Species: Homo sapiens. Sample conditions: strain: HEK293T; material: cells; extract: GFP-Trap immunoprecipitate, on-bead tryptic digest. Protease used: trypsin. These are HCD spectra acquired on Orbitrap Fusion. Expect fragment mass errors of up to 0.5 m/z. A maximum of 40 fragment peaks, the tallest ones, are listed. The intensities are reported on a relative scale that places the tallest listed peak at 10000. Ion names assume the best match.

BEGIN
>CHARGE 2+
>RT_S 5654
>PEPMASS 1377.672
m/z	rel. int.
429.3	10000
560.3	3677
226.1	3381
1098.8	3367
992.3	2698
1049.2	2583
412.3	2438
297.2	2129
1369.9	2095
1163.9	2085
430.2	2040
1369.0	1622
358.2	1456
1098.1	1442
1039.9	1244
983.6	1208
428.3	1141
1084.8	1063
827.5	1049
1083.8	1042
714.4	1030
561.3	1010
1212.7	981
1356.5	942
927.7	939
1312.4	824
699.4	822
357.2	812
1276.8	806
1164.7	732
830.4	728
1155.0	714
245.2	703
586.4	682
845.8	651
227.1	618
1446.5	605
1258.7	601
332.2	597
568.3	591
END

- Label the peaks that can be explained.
  332.2: y3, 429.3: y4, 560.3: y5, 1258.7: y11, 245.2: b2, 358.2: b3, 586.4: b5, 714.4: b6, 827.5: b7, 1212.7: b10, 699.4: b12²⁺, 1098.1: b19²⁺, 412.3: y4-NH3, 568.3: b5-H2O, 1369.0: prec-H2O²⁺, 430.2: y4 isotope, 561.3: y5 isotope

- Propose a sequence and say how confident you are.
  EDLLDQLKQEGQVGHYELVMPQAN
Confidence: 99%

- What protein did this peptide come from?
  NF-kappa-B-repressing factor (NKRF, O15226), residues 667 to 690.

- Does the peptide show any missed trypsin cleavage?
  1 found, after K8.